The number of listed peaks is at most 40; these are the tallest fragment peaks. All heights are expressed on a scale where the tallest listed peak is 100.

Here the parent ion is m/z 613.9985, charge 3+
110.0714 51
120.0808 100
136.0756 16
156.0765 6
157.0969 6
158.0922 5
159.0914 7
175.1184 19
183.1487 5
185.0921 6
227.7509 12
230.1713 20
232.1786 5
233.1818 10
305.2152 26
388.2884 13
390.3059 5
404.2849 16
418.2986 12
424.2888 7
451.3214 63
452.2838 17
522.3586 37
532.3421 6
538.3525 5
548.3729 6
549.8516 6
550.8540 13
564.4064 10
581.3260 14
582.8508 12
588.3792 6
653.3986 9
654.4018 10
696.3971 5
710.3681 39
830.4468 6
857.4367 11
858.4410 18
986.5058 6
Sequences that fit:
* (tmtpro)-FEEFQTTMAK(tmtpro): 0.99
Mods: a TMTpro tag on the N-terminus and a TMTpro tag on K10
Matched intensity: 50%
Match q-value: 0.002
Protein match: Gamma-taxilin (TXLNG, Q9NUQ3)
Residues: 361-370
Organism: Homo sapiens
Order not fixed by the main ion series: Q5-T7
Ion assignments: immonium F = 120.0808; y1 = 451.3214; b3 = 710.3681; y2 = 522.3586; whole tag = 305.2152; b1 = 452.2838; b2 = 581.3260; b4 = 857.4367; y3 = 653.3986; a1 = 424.2888

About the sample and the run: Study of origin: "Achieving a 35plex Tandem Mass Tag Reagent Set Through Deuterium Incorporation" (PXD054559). The sample was taken from Homo sapiens. Sample details: material: cells. Enzyme used for proteolysis: trypsin. Fragmentation method: HCD.